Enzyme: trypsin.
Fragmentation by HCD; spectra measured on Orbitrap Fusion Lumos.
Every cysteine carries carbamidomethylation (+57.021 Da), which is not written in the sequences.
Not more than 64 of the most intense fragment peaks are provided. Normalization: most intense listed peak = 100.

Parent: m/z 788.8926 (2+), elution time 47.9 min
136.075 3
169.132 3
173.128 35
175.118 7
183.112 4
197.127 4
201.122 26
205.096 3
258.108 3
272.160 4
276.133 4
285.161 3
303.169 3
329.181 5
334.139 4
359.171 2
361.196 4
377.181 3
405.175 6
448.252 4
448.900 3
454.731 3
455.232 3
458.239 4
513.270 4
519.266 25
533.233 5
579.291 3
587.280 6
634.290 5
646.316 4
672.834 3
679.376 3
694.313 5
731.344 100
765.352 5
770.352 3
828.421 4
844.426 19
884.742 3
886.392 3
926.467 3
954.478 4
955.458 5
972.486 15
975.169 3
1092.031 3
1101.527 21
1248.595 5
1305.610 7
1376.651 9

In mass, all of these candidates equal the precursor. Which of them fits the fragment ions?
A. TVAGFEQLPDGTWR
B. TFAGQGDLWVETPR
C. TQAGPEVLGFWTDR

TVAGFEQLPDGTWR, choice A.

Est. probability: 99%
Fragment annotation:
- 173.128: a2
- 175.118: y1
- 183.112: b2-H2O
- 201.122: b2
- 205.096: int. GF
- 258.108: int. EQ
- 272.160: b3
- 276.133: int. AGF
- 329.181: b4
- 334.139: int. GFE
- 361.196: y2
- 405.175: int. FEQ
- 458.239: b5-H2O
- 519.266: y4
- 587.280: b6-H2O
- 634.290: y5
- 731.344: y6
- 828.421: b8-H2O
- 844.426: y7
- 954.478: y8-H2O
- 955.458: y8-NH3
- 972.486: y8
- 1101.527: y9
- 1248.595: y10
- 1305.610: y11
- 1376.651: y12